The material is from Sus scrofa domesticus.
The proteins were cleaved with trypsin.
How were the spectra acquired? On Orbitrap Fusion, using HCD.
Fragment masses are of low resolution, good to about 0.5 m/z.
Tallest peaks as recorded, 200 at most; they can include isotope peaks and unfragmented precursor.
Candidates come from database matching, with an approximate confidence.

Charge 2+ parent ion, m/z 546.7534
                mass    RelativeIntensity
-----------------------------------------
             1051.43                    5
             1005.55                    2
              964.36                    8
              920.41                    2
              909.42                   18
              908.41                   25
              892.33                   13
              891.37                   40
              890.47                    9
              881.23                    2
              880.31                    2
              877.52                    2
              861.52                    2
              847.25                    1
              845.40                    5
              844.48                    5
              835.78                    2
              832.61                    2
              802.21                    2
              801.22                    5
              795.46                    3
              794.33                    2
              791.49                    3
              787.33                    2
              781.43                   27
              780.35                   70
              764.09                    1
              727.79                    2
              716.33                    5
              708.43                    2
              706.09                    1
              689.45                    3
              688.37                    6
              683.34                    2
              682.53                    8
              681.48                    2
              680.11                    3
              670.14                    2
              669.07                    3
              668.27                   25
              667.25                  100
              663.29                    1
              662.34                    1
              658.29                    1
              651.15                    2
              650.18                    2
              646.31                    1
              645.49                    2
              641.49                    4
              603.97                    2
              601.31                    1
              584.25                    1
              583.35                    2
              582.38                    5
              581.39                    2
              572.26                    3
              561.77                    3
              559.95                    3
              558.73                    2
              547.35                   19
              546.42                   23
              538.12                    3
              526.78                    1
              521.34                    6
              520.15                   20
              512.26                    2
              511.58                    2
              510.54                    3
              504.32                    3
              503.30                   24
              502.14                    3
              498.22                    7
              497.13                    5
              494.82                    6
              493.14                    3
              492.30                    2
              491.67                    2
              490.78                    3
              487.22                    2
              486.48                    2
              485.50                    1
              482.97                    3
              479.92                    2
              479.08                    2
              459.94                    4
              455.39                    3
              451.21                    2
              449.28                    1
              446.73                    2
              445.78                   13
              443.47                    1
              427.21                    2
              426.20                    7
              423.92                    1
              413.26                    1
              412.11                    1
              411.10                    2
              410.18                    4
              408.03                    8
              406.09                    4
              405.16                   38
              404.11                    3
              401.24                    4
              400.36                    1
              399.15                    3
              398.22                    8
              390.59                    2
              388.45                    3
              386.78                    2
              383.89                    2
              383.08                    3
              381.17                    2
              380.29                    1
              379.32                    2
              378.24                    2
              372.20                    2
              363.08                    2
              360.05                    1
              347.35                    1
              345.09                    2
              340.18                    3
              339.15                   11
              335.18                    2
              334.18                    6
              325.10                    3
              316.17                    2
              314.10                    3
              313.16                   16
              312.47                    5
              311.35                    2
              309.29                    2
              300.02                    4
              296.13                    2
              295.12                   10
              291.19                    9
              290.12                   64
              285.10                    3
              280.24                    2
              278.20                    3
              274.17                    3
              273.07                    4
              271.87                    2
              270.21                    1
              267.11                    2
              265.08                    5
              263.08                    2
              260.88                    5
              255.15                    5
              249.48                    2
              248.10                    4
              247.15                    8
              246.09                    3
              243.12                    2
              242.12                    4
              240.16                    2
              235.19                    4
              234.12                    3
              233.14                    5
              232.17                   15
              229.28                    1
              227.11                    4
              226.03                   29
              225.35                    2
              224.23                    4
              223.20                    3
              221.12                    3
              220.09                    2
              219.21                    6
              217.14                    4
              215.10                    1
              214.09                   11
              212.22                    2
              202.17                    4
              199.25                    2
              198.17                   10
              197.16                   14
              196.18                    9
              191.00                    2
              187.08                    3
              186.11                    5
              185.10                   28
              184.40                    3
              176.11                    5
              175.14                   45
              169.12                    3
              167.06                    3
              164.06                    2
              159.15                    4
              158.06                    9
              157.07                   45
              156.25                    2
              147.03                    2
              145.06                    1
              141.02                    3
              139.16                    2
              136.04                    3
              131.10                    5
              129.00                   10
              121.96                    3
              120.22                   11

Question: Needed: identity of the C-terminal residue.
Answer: Arginine, symbol R.

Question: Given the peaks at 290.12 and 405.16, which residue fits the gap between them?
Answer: gap=115.04; residue=aspartate (D); residue mass=115.03

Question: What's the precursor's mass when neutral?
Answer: M = (m/z − 1.00728) × 2 = 1091.492 Da.

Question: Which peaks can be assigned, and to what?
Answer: imm(F) at 120.22; a2 at 157.07; b2-H2O at 167.06; y1 at 175.14; b2 at 185.10; y2-NH3 at 273.07; a3 at 285.10; y2 at 290.12; b3-H2O at 295.12; b3 at 313.16; y3 at 405.16; y3 iso1 at 406.09; b4 at 426.20; b4 iso1 at 427.21; y7-H2O(2+) at 445.78; y4-H2O at 502.14; y8(2+) at 503.30; y4 at 520.15; y4 iso1 at 521.34; y5 at 667.25; y5 iso1 at 668.27; b6 at 688.37; b6 iso1 at 689.45; y6 at 780.35; y6 iso1 at 781.43; y7-H2O or a8 at 890.47; y7-NH3 at 891.37; y7-NH3 iso1 at 892.33; y7 at 908.41; y7 iso1 at 909.42; y8 at 1005.55

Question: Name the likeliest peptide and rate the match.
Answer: SPQIFDDDR, very high

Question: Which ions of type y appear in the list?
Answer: y1, y2, y3, y4, y5, y6, y7 and y8.

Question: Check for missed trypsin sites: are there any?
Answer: Missed sites: 0.

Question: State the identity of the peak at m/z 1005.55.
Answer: Ion y8 is the peak at m/z 1005.55: the last 8 residues (PQIFDDDR), charge 1+.

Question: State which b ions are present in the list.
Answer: b2, b3, b4 and b6.